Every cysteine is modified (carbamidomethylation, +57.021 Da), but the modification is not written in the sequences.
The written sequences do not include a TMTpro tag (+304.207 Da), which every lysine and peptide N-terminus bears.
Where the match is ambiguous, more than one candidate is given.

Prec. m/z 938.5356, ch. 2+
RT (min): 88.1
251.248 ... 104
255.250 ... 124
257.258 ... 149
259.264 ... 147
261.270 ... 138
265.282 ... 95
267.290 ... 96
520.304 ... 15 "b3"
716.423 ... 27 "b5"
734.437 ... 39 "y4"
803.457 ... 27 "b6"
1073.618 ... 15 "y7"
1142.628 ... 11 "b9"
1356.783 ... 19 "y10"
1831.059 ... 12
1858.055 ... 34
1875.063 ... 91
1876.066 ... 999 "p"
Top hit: GGTPVSPIEPEGK
Estimated confidence: 0.90
Chemical formula: C71[13C]14H140N16[15N]4O26 | Monoisotopic mass: 1875.0599 Da | Precursor mass error: -1.7 ppm | Explained intensity: 54% | Cleavages seen: 4 of 12 | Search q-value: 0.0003 | Measured neutral mass: 1875.057 Da | Peptide ends: one end was not made by the enzyme | Residues whose order the peaks leave open: G1-T3, P4-V5, P7-E9, P10-K13

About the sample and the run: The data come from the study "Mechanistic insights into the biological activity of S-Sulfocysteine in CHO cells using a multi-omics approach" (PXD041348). Sample origin: Cricetulus griseus. The proteins underwent trypsin digestion. Recorded on timsTOF Pro.